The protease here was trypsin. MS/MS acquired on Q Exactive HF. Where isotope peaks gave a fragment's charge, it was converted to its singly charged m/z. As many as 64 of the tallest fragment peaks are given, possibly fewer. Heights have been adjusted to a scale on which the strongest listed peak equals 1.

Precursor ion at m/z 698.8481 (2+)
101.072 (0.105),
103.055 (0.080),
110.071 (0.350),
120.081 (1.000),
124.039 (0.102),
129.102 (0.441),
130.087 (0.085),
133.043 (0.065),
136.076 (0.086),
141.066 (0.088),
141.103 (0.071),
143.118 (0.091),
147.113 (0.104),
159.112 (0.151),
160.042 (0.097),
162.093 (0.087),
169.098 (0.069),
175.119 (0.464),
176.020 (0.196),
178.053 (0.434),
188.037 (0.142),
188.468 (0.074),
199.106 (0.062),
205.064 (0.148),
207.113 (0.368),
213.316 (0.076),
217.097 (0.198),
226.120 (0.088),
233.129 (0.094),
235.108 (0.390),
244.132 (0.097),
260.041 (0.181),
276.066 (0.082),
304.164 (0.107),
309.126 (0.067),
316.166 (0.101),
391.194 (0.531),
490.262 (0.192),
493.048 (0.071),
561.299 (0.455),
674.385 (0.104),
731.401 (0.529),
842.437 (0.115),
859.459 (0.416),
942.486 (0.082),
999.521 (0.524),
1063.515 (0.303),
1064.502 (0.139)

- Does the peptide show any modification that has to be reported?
  Yes, this peptide has oxidation on M5.

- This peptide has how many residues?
  13 amino acid residues.

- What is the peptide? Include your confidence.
  #1 FSVGM(ox)QGIAVSER [almost certain]

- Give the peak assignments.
  175.119: y1, 304.164: y2, 490.262: y4, 561.299: y5, 674.385: y6, 731.401: y7, 859.459: y8, 1063.515: y10, 235.108: b2, 391.194: b4, 842.437: y8-17, 999.521: y10-64, 217.097: b2-18, 316.166: b3-18, 207.113: a2, 205.064: int. GM(ox), 101.072: immonium Q, 120.081: immonium F

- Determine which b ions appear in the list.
  b2 and b4.

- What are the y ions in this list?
  y1, y2, y4, y5, y6, y7, y8 and y10.